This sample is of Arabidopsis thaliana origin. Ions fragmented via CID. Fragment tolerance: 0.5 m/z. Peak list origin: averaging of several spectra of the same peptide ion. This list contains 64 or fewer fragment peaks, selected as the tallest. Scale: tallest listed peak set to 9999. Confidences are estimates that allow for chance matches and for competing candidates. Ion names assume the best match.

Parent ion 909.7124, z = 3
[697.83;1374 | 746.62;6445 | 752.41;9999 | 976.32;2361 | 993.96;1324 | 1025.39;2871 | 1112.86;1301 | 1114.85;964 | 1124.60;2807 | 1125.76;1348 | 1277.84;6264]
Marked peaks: y6 = 752.41, b12++ = 746.62, y8-H2O = 976.32
Peptide call: (+28.03)-DHQET(+79.97)QALDETDLEELEDM(+15.99)GEK(+28.03)
Est. probability: 0.30
Other contenders: (+28.03)-DHQETQALDET(+79.97)DLEELEDM(+15.99)GEK(+28.03) 0.25; another sequence or form 0.45
The site of the modification is ambiguous.